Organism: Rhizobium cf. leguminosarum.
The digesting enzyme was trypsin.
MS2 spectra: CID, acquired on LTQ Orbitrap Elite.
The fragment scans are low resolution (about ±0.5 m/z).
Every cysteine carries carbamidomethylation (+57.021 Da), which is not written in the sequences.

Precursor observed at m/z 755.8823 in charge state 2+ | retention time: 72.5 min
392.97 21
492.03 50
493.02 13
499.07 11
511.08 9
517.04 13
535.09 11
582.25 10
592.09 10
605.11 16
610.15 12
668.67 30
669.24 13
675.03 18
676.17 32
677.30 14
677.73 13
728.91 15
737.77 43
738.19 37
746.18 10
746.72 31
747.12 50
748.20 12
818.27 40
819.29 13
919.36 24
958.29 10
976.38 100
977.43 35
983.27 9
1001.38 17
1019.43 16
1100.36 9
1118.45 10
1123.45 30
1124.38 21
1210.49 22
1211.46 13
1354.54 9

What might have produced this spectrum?
1) GVGSSFGTAAAIVMDK (confident, 99%)

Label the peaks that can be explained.
y_3 at 392.97, y_4 at 492.03, y_5 at 605.11, y_6 at 676.17, y_8 at 818.27, y_9 at 919.36, y_10 at 976.38, y_11 at 1123.45, y_12 at 1210.49, y_14 at 1354.54, y_14++ at 677.73, b_6 at 535.09, b_7 at 592.09, b_12 at 1019.43, b_13 at 1118.45, y_10-H2O at 958.29, y_14-H2O++ at 668.67, b_6-H2O at 517.04, b_9-H2O at 746.18, b_12-H2O at 1001.38, b_13-H2O at 1100.36, p-H2O++ at 746.72, y_4 isotope at 493.02, y_6 isotope at 677.30, y_8 isotope at 819.29, y_10 isotope at 977.43, y_11 isotope at 1124.38, y_12 isotope at 1211.46

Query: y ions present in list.
y3, y4, y5, y6, y8, y9, y10, y11, y12 and y14.

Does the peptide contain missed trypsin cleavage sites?
No, none.